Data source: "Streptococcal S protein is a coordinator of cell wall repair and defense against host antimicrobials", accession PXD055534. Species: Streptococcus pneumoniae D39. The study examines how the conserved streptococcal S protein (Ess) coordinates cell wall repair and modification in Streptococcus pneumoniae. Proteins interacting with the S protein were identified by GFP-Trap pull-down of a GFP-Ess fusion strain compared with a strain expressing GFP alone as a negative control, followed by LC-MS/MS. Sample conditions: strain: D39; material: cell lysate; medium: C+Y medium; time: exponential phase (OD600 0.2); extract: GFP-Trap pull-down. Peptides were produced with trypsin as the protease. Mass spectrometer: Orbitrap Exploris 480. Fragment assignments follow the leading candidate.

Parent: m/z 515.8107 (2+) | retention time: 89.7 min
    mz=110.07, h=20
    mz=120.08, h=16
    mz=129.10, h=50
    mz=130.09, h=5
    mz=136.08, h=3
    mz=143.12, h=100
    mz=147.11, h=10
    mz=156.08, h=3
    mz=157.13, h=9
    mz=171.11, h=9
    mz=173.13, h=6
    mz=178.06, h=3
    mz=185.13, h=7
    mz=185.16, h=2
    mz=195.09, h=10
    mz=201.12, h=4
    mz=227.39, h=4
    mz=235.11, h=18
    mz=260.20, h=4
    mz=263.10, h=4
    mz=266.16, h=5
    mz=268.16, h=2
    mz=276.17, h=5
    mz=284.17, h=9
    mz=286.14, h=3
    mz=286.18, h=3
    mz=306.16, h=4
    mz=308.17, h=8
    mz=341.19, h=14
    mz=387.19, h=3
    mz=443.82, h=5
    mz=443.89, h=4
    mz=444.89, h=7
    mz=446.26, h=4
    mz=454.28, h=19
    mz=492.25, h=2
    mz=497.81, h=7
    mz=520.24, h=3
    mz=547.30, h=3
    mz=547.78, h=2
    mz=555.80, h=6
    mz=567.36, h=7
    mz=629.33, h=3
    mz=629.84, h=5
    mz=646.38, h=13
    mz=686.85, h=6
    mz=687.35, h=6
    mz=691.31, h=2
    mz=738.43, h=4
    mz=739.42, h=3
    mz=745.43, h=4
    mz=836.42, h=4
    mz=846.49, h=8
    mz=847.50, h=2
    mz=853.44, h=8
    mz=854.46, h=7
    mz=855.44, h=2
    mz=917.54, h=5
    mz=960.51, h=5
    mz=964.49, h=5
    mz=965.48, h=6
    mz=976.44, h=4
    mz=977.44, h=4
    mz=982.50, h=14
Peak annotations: 147.11 -> y1+ | 260.20 -> y2+ | 446.26 -> y4+ | 646.38 -> y6+ | 745.43 -> y7+ | 846.49 -> y8+ | 917.54 -> y9+ | 185.13 -> b2+ | 286.18 -> b3+ | 129.10 -> y1-H2O+ | 130.09 -> y1-NH3+ | 268.16 -> b3-H2O+ | 567.36 -> b6-H2O+ | 157.13 -> a2+
Suggested sequence: LATVSLADIK
Certainty: almost certain, 99%
Next best: nothing close
PTMs: none
Chemical formula: C46H83N11O15
Monoisotopic mass: 1029.6070 Da
Precursor error: -0.2 ppm
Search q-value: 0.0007
Species: Streptococcus pneumoniae
Neutral mass: 1029.607 Da
Stretches of unproven order: S5-L6, A7-D8